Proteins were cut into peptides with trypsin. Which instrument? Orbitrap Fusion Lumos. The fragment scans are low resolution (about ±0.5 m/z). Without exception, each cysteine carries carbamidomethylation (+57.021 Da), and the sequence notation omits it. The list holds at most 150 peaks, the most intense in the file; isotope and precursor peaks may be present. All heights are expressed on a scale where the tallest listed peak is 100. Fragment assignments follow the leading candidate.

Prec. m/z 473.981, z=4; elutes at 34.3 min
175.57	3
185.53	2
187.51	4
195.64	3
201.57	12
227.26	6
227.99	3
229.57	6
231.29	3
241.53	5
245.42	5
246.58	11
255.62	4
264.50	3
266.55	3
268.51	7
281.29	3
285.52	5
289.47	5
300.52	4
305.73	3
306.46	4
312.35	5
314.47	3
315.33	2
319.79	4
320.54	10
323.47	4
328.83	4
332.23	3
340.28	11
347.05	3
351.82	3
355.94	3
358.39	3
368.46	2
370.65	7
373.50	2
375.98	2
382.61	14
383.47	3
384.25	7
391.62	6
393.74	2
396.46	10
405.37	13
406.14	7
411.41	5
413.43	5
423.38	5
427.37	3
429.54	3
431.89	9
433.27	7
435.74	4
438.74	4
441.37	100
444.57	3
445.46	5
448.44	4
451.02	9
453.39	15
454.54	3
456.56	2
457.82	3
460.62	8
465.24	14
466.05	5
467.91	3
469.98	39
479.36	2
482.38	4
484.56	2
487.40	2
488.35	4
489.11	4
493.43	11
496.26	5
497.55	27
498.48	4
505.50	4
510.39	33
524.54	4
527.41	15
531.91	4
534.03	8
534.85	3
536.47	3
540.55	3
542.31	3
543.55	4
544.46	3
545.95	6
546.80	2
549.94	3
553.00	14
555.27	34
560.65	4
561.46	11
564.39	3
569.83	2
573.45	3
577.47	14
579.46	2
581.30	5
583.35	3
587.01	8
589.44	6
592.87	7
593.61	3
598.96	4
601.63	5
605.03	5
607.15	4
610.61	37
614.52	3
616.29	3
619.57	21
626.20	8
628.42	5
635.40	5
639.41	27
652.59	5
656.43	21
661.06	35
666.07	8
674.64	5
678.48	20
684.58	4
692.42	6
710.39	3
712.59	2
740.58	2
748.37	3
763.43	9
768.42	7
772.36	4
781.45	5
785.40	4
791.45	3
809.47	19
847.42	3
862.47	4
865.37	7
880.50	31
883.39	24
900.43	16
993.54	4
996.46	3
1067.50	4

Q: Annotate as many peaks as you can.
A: 577.47 = y(5), 678.48 = y(6) +T, 809.47 = y(7) +M, 405.37 = y(7)^2, 880.50 = y(8) +A, 497.55 = y(9)^2 +I, 555.27 = y(10)^2 +D, 619.57 = y(11)^2 +E, 527.41 = b(5), 656.43 = b(6) +E, 785.40 = b(7) +E, 900.43 = b(8) +D, 451.02 = b(8)^2, 431.89 = y(8)-H2O^2, 610.61 = y(11)-H2O^2, 453.39 = b(4)-NH3, 510.39 = b(5)-NH3, 639.41 = b(6)-NH3, 534.03 = b(10)-H2O^2, 883.39 = y(16)^2 or b(8)-NH3, 454.54 = b(4)-NH3+i

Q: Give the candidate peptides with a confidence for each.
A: QRQGGEEDIAMTHGHKV
Est. probability: 99%